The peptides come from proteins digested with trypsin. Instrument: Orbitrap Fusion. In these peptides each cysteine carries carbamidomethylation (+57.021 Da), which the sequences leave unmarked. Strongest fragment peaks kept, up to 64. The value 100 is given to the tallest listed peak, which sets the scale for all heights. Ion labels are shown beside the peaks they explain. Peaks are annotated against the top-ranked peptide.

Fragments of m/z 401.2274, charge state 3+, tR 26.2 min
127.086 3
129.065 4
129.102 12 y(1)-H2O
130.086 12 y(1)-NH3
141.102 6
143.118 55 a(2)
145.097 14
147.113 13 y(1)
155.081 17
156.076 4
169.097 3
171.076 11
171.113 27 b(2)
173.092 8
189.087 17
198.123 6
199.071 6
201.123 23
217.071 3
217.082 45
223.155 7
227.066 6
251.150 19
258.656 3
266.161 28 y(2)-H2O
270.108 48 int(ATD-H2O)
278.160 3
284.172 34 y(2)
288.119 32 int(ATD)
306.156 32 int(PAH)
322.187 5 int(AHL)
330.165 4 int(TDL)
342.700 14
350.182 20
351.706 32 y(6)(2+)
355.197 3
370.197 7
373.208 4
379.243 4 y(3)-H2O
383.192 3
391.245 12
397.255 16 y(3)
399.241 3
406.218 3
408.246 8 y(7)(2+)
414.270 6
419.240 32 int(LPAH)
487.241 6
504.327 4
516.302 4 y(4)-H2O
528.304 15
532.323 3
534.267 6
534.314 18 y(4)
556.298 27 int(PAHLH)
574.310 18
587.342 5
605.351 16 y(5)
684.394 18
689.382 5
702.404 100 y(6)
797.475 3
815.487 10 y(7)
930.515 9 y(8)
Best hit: VATDLPAHLHK, 0.99
Chemical formula: C54H88N16O15
Calculated mass: 1200.6615 Da
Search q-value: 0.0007
Precursor neutral mass: 1200.660 Da